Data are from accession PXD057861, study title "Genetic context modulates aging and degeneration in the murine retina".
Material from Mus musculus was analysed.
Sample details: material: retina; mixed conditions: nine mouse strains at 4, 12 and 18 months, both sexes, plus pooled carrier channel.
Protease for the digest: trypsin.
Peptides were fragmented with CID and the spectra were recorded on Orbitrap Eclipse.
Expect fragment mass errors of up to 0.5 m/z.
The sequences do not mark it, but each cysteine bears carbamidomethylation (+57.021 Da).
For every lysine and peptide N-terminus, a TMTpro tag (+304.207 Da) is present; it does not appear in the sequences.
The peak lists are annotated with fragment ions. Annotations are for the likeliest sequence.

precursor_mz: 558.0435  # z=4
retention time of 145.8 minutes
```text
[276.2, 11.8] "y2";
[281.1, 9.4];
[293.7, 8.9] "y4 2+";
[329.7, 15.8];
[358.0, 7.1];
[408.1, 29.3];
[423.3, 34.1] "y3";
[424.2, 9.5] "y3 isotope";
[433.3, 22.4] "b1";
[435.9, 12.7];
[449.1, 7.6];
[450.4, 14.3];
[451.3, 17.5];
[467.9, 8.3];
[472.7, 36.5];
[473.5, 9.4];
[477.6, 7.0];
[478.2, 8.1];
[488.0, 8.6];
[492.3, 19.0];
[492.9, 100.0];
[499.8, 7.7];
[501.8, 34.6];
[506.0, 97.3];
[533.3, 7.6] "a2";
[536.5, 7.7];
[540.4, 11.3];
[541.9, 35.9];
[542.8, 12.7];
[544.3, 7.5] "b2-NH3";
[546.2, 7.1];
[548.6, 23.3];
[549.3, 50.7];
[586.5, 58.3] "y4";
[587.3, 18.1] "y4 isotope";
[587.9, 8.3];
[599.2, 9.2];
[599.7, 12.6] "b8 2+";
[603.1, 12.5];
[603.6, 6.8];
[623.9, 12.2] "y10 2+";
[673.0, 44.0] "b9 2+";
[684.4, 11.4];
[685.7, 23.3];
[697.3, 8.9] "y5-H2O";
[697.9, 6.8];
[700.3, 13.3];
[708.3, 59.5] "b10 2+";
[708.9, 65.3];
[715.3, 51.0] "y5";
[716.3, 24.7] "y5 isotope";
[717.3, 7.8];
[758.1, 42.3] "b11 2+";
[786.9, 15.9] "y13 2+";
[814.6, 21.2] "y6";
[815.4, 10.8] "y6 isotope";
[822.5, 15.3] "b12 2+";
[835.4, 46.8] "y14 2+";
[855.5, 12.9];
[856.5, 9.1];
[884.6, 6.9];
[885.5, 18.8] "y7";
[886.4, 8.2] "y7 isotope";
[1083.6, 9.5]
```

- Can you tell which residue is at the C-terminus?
  The residue is arginine (R).

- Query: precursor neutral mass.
  Computed: 2228.145 Da. Method: (m/z − 1.00728) × 4.

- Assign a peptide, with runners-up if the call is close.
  {"QQPPDLVDFAVEYFTR": 0.99}

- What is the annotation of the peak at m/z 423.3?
  At m/z 423.3 the ion is y3, which denotes the last 3 residues (FTR), charge 1+.

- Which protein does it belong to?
  cAMP-dependent protein kinase type II-alpha regulatory subunit (Prkar2a, P12367), residues 23 to 38.